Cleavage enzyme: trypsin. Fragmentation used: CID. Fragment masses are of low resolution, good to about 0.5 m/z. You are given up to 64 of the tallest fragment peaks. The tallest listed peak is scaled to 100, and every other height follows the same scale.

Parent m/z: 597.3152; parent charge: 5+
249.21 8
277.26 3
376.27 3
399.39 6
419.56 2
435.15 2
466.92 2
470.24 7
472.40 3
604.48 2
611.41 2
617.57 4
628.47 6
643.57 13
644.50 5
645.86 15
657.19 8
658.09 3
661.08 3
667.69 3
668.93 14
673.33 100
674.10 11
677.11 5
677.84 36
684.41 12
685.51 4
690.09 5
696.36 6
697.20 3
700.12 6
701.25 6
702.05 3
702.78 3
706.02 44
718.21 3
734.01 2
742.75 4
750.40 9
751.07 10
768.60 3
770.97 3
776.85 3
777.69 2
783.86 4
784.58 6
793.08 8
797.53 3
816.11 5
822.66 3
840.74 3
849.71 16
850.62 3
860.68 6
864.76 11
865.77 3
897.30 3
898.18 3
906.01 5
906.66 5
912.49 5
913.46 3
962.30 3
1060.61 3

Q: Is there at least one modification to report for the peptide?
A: Yes, the peptide is modified: oxidation on M17.

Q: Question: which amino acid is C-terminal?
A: That is lysine (K).

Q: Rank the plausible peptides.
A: YLQLHEIDKDPMTLIIM[+15.9949]DIDFFKK (firm)

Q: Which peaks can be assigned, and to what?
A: [(849.71, "b14++"), (643.57, "y10++"), (684.41, "y5"), (864.76, "y14++"), (750.40, "y12++"), (793.08, "b13++"), (249.21, "a2"), (912.49, "y7"), (816.11, "y13++"), (906.01, "b15++"), (685.51, "y5 iso1"), (913.46, "y7 iso1"), (277.26, "b2"), (797.53, "y6")]

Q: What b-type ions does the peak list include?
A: b2, b13, b14 and b15.

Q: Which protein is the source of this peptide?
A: diguanylate cyclase (B9G79_11600, A0A1Z3N9L6, Bdellovibrio bacteriovorus), residues 220 to 243.

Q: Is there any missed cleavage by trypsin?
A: 2 left uncut: after K9 and K23.

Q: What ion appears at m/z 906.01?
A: The ion observed at m/z 906.01 is b15++. It represents the first 15 residues (YLQLHEIDKDPMTLI), charge 2+.